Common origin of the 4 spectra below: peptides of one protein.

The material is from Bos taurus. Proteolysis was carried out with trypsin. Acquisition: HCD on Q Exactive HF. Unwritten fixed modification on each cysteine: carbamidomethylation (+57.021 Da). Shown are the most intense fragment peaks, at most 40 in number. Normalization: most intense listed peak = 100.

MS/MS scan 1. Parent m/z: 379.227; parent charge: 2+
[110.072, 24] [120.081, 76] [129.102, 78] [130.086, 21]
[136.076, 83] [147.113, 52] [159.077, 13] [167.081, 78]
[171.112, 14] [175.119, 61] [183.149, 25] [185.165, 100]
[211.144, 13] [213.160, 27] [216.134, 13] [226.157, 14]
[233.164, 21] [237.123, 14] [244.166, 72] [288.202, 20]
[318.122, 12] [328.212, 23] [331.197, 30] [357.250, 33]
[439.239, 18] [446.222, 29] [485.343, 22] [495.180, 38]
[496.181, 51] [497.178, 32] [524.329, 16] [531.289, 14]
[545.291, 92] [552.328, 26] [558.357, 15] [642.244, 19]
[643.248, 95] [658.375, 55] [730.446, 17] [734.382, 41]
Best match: VLVDSPK
Confidence: 0.99
Fragment annotation:
* 147.113 = y1
* 244.166 = y2
* 331.197 = y3
* 446.222 = y4
* 545.291 = y5
* 658.375 = y6
* 213.160 = b2
* 129.102 = y1-H2O
* 130.086 = y1-NH3
* 226.157 = y2-H2O
* 185.165 = a2

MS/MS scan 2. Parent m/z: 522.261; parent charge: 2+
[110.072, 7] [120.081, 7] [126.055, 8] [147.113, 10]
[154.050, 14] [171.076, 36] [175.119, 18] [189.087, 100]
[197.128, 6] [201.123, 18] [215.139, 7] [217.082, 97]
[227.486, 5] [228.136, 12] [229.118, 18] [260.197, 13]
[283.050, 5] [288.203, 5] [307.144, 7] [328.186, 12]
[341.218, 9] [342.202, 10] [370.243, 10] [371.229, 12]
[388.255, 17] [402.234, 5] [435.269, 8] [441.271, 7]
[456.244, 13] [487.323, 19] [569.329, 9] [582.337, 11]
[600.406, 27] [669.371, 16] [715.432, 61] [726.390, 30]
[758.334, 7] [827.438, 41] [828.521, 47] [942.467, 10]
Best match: TDTGSFFIR
Confidence: 0.99
Fragment annotation:
* 175.119 = y1
* 288.203 = y2
* 435.269 = y3
* 582.337 = y4
* 669.371 = y5
* 726.390 = y6
* 827.438 = y7
* 942.467 = y8
* 217.082 = b2
* 189.087 = a2
* 120.081 = immonium F

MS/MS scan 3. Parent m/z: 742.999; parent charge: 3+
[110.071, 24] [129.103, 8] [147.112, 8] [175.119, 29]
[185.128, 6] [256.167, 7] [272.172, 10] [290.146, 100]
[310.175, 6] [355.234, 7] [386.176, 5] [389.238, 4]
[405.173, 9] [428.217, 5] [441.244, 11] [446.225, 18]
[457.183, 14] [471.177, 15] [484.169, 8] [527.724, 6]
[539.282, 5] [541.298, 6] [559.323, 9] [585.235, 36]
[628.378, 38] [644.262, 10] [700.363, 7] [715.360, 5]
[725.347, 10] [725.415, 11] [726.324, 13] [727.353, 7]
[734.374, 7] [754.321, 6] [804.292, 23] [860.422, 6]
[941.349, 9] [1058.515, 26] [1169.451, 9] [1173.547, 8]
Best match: RNDEECHLDPTGTYTQYK
Confidence: 0.99
Fragment annotation:
* 147.112 = y1
* 310.175 = y2
* 539.282 = y4
* 860.422 = y7
* 1058.515 = y9
* 1173.547 = y10
* 386.176 = b3
* 644.262 = b5
* 804.292 = b6
* 941.349 = b7
* 471.177 = b7²⁺
* 527.724 = b8²⁺
* 1169.451 = b9
* 585.235 = b9²⁺
* 129.103 = y1-H2O
* 754.321 = b13-H2O²⁺
* 110.071 = immonium H

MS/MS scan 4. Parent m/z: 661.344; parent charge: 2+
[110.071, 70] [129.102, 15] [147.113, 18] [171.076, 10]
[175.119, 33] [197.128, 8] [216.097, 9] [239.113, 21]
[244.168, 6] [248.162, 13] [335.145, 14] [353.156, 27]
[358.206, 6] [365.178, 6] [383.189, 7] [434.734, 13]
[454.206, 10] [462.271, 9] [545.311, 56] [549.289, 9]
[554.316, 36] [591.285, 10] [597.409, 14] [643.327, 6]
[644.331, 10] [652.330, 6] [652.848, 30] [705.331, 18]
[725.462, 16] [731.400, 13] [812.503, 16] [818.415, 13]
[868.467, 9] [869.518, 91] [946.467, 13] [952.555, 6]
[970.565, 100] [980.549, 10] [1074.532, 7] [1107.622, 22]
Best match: (-17.03)-QITGAHNLQQTK
Confidence: 0.99
Fragment annotation:
* 147.113 = y1
* 248.162 = y2
* 731.400 = y6
* 868.467 = y7
* 434.734 = y7²⁺
* 549.289 = y10²⁺
* 383.189 = b4
* 591.285 = b6
* 705.331 = b7
* 818.415 = b8
* 946.467 = b9
* 1074.532 = b10
* 129.102 = y1-H2O
* 358.206 = y3-H2O
* 365.178 = b4-H2O
* 197.128 = a2
* 652.330 = precursor-H2O²⁺
* 110.071 = immonium H

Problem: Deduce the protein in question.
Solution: Integrin beta (ITGB4, E1B864).